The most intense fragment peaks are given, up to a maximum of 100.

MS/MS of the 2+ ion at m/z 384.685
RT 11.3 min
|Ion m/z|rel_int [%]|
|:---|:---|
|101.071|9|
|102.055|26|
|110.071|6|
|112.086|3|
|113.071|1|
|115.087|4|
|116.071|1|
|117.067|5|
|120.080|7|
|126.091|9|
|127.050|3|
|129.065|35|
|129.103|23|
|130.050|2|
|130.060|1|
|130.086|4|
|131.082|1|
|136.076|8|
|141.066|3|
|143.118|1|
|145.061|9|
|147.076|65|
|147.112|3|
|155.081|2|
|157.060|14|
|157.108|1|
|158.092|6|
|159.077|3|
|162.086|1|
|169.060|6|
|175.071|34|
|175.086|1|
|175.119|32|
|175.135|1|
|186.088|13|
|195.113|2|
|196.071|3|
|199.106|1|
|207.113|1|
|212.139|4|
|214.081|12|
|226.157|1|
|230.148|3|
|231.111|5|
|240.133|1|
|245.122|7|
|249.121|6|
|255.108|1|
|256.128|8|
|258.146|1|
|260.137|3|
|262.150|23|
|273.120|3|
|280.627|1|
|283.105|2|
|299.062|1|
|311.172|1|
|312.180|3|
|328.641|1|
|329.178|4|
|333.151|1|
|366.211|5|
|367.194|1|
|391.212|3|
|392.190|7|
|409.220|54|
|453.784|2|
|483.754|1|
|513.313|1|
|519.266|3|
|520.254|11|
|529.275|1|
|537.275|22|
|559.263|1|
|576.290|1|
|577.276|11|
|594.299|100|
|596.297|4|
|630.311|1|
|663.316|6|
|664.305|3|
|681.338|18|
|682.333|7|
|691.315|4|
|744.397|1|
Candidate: SSGQFSR
Conf.: 99%
Explained intensity: 69% | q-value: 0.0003 | Precursor neutral mass: 767.355 Da
Peak annotations: 101.071 is Imm-Q, 112.086 is Imm-R-NH3, 117.067 is internal-SG-CO, 120.080 is Imm-F, 127.050 is internal-SG-H2O, 145.061 is internal-SG, 147.076 is a2+, 157.060 is b2-H2O+, 157.108 is y1-H2O+, 158.092 is y1-NH3+, 175.071 is b2+, 175.119 is y1+, 186.088 is internal-GQ, 214.081 is b3-H2O+, 245.122 is y2-NH3+, 255.108 is internal-SGQ-H2O, 260.137 is y4-H2O++, 262.150 is y2+, 273.120 is internal-SGQ, 391.212 is y3-H2O+, 392.190 is y3-NH3+, 409.220 is y3+, 519.266 is y4-H2O+, 520.254 is y4-NH3+, 537.275 is y4+, 576.290 is y5-H2O+, 577.276 is y5-NH3+, 594.299 is y5+, 663.316 is y6-H2O+, 664.305 is y6-NH3+, 681.338 is y6+

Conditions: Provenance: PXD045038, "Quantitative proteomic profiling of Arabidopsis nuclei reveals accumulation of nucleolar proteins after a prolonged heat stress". The biological material was derived from Arabidopsis thaliana. Experimental condition: strain: Col-0; material: seedling nuclei; time: 15-day-old seedlings; medium: MS medium with 1% sucrose; extract: nuclear protein extract. Proteolysis: trypsin. Tandem mass spectra were obtained on Q Exactive Plus.